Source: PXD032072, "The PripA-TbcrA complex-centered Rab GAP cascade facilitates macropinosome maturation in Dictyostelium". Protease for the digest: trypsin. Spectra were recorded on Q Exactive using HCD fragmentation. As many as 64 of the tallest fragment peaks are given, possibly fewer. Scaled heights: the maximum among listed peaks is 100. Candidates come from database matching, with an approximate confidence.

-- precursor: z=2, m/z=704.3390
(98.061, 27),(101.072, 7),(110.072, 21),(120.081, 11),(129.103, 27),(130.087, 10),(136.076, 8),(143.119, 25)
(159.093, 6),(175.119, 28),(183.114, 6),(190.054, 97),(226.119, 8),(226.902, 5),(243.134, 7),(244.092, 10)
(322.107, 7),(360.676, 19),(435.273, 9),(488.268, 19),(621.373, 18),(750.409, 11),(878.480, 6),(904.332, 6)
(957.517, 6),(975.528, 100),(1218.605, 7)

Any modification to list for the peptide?
Yes. To be listed: acetylation on the N-terminus and oxidation on M1.

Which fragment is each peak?
175.119  y1
435.273  y3
621.373  y5
750.409  y6
878.480  y7
975.528  y8
488.268  y8²⁺
1218.605  y10
190.054  b1
957.517  y8-H2O
226.119  int(QP)
244.092  int(DQ)
101.072  Imm-Q
120.081  Imm-F

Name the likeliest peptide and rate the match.
(ac)-M(ox)DQPQESVFIR
Probability correct: 99%

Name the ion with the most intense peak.
The identity of the m/z 975.528 peak is y8: the last 8 residues (PQESVFIR), charge 1+.